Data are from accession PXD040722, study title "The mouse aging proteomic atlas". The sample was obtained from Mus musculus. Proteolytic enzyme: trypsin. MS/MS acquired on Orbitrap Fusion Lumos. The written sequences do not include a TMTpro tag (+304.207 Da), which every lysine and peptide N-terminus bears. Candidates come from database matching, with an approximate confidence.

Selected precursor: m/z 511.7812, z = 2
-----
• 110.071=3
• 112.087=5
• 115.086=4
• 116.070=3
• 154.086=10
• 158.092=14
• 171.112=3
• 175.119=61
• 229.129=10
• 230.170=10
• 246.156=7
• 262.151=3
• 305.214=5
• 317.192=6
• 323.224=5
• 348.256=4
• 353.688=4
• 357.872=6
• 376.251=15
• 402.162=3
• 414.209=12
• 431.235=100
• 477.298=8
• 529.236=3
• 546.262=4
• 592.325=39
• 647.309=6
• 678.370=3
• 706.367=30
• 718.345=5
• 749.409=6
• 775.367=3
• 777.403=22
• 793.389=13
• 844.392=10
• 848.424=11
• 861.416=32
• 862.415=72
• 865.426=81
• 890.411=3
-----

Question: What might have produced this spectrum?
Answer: ATDNAAR
Est. probability: 0.99
Not ruled out: none found

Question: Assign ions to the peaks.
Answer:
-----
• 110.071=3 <?>
• 112.087=5 <imm(R-NH3)>
• 115.086=4 <?>
• 116.070=3 <?>
• 154.086=10 <?>
• 158.092=14 <y_1-NH3>
• 171.112=3 <?>
• 175.119=61 <y_1>
• 229.129=10 <y_2-NH3>
• 230.170=10 <?>
• 246.156=7 <y_2>
• 262.151=3 <?>
• 305.214=5 <whole tag>
• 317.192=6 <y_3>
• 323.224=5 <?>
• 348.256=4 <a_1>
• 353.688=4 <?>
• 357.872=6 <?>
• 376.251=15 <b_1>
• 402.162=3 <int(TDNA)>
• 414.209=12 <y_4-NH3>
• 431.235=100 <y_4>
• 477.298=8 <b_2>
• 529.236=3 <y_5-NH3>
• 546.262=4 <y_5>
• 592.325=39 <b_3>
• 647.309=6 <y_6>
• 678.370=3 <a_4>
• 706.367=30 <b_4>
• 718.345=5 <?>
• 749.409=6 <a_5>
• 775.367=3 <?>
• 777.403=22 <b_5>
• 793.389=13 <?>
• 844.392=10 <?>
• 848.424=11 <?>
• 861.416=32 <?>
• 862.415=72 <?>
• 865.426=81 <?>
• 890.411=3 <?>
-----

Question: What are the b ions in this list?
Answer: b1, b2, b3, b4 and b5.

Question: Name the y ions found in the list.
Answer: y1, y2, y3, y4, y5 and y6.